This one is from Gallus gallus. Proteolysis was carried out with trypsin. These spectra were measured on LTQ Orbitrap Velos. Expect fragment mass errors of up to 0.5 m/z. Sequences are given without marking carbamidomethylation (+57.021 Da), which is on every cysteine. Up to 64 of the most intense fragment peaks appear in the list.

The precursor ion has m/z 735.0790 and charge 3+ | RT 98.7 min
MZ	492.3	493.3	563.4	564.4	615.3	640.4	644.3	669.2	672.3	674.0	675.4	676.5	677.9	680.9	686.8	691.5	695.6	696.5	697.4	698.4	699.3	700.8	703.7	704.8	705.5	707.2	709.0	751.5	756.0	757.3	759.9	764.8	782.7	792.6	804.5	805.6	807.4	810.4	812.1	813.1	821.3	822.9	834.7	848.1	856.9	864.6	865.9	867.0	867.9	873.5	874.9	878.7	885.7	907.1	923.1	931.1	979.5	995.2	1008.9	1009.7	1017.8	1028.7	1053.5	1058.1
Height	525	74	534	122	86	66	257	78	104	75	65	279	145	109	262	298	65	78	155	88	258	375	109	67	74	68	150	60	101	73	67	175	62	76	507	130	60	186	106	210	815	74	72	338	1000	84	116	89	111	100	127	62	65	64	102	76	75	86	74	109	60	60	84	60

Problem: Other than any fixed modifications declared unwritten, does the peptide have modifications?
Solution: Modifications to report: none.

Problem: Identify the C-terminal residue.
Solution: Arginine, R.

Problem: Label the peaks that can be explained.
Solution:
* 492.3 = y4
* 563.4 = y5
* 676.5 = y6
* 804.5 = y7
* 705.5 = y13^2+
* 810.4 = y15^2+
* 874.9 = y16^2+
* 931.1 = y17^2+
* 1028.7 = b10
* 700.8 = b14^2+
* 764.8 = b15^2+
* 821.3 = b16^2+
* 856.9 = b17^2+
* 691.5 = b14-18^2+
* 812.1 = b16-18^2+
* 493.3 = y4 13C
* 564.4 = y5 13C
* 805.6 = y7 13C

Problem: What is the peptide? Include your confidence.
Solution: SVGVIKLPYASNGIQIAPYGR
Confidence: 99%

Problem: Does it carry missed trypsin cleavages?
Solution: 1 left uncut: after K6.